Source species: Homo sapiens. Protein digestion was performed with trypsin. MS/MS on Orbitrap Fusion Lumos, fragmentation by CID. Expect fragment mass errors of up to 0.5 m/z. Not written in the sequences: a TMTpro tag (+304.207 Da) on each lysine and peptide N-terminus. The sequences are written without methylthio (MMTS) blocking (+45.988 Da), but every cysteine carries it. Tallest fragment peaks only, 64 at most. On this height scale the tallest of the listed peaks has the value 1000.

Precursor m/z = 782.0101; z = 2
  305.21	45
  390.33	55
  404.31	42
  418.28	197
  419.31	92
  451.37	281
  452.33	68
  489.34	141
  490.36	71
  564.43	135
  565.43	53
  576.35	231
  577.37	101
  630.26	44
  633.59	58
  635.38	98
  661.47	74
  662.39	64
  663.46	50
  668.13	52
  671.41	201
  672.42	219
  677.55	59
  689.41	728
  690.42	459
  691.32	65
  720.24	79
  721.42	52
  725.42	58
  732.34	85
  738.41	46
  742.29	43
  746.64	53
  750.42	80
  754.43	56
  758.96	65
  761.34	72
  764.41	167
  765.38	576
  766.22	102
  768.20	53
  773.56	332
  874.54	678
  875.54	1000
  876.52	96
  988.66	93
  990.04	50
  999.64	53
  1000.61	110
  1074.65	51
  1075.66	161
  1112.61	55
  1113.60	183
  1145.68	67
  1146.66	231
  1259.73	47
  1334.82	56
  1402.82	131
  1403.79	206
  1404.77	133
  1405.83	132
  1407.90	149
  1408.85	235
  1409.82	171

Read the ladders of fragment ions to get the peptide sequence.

Precursor record: m/z 782.0101 | charge 2+ | neutral mass 1562.006 Da.

For the y series, read from the C-terminus and start from water plus a proton (19.018):
y1 451.37: +432.35 = K(+304.21)
y2 564.43: +113.06 = L/I
y3 663.46: +99.03 = V
y 874.54: +211.08 = a gap consistent with N + P
y 1074.65: +200.11 = a gap consistent with A + E, or L/I + S, or T + V
y 1145.68: +71.03 = A
Gap between the last y ion and the whole peptide (MH+): 417.33 = L/I with the terminal +304.21

b series (read from the N-terminus; start 1.007, a proton):
b1 418.28: +417.27 = L/I with the terminal +304.21
b2 489.34: +71.06 = A
b3 576.35: +87.01 = S
b4 689.41: +113.06 = L/I
b 999.64: +310.23 = a gap consistent with F + Y, or M(+15.99) + Y
b 1112.61: +112.97 = L/I
Remaining mass between the last b ion and MH+ - H2O: 432.39 = K(+304.21)

What the steps support is LASL[211.08]VLK; they leave the rest open. L stands for leucine or isoleucine, which have the same mass.

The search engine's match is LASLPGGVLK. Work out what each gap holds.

211.08: PGG, 211.096 by calculation
Peptide mass: 1562.005 Da (calculated).

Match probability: 99%
Annotation:
451.37	y(1)
564.43	y(2)
663.46	y(3)
874.54	y(6)
1074.65	y(8)
1145.68	y(9)
418.28	b(1)
489.34	b(2)
576.35	b(3)
689.41	b(4)
999.64	b(8)
1112.61	b(9)
671.41	b(4)-H2O
672.42	b(4)-NH3
390.33	a(1)
661.47	a(4)
452.33	y(1) isotope
565.43	y(2) isotope
577.37	b(3) isotope